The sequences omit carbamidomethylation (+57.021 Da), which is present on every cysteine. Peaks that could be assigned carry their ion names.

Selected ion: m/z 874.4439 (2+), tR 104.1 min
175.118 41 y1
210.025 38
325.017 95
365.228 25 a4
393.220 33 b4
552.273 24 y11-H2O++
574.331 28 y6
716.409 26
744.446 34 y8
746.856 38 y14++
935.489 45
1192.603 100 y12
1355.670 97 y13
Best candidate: LAAHYADFDGIGASIAR (confidence 90%)
Molecular formula: C78H118N22O24; Calculated mass: 1746.8689 Da; Precursor error: +2.5 ppm; Explained intensity: 67%; Backbone bonds with an ion: 6 of 16; Source protein: 2-heptyl-3-hydroxy-4(1H)-quinolone synthase (pqsH, Q9I0Q0); Protein positions: 234-250; Species: Pseudomonas aeruginosa; Residues the ladder does not order: L1-A3, A6-D9, G10-I11, G12-A16

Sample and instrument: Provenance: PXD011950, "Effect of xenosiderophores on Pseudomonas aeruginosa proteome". This sample is of Pseudomonas aeruginosa PAO1 origin. The study asks how Pseudomonas aeruginosa changes its proteome when it senses siderophores made by other microbes (xenosiderophores). PAO1 was grown under iron starvation with or without different xenosiderophores, and cell lysates were analysed by shotgun proteomics in biological triplicates. Experimental condition: strain: PAO1; material: cell lysate; medium: iron-starvation medium. Enzyme: trypsin. For these measurements the instrument was Q Exactive.